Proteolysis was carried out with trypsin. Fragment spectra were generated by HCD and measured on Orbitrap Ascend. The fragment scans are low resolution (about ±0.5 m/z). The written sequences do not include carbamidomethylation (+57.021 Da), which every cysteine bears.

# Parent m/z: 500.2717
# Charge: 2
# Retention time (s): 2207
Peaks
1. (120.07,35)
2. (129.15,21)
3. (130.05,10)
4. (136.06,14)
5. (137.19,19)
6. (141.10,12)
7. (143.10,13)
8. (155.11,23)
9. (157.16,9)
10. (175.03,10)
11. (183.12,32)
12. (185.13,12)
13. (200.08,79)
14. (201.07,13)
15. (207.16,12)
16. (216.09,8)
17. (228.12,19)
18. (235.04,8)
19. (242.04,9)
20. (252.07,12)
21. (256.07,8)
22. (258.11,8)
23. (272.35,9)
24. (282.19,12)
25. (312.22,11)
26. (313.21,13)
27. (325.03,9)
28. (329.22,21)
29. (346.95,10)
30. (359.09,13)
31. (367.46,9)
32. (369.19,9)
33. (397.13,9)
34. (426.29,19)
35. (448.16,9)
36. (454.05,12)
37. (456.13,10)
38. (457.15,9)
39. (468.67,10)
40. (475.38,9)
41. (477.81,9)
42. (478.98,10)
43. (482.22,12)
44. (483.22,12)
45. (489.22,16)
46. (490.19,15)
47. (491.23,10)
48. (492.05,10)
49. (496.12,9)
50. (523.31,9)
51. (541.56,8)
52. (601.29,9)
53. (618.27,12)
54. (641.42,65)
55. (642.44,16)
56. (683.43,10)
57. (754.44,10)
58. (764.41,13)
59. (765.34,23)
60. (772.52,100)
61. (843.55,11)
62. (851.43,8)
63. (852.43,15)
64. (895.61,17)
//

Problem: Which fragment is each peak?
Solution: 155.11 (y1); 256.07 (y2); 313.21 (y3); 426.29 (y4); 641.42 (y6); 772.52 (y7); 228.12 (b2); 359.09 (b3); 754.44 (y7-H2O); 200.08 (a2); 642.44 (y6 isotope)

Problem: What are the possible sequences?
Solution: NLMSQLGTK[+8.0142]
Est. probability: 99%

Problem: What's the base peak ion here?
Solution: You are looking at y7 at m/z 772.52, which corresponds to the last 7 residues (MSQLGTK), charge 1+.